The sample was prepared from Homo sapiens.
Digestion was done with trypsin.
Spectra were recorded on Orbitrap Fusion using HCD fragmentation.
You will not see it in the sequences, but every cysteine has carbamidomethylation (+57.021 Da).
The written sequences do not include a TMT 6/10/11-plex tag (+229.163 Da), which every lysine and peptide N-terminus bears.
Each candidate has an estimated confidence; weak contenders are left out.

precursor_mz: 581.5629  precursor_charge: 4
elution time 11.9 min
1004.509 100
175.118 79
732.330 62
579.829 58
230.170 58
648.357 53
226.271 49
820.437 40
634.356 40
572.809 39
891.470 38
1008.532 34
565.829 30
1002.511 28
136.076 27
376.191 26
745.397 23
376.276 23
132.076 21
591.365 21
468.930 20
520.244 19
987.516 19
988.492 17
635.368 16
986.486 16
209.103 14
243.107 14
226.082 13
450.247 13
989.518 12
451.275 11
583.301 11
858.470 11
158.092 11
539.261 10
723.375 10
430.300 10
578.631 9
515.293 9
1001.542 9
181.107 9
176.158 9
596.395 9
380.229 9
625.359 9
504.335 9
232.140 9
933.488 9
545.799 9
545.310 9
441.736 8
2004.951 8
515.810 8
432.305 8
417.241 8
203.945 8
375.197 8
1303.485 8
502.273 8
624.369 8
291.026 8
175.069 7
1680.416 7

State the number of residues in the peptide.
Length: 15 residues.

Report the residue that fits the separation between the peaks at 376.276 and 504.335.
The gap is 128.059, which matches glutamine (Q), residue mass 128.059.

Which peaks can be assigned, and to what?
230.170: intact tag; 376.276: y1; 451.275: b4^2+; 504.335: y2; 579.829: b6^2+; 583.301: y9^2+; 591.365: y3; 648.357: b7^2+; 745.397: y5-H2O; 820.437: y6; 891.470: y7

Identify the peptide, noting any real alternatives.
AKNEQEHHAGGDSQK 99%

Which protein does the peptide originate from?
N-acetylgalactosaminyltransferase 7 (GALNT7, Q86SF2), residues 91 to 105.

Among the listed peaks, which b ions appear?
b4, b6 and b7.

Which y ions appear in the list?
y1, y2, y3, y6, y7 and y9.

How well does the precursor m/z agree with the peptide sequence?
The error is -2.6 ppm relative to the theoretical m/z of 581.5644.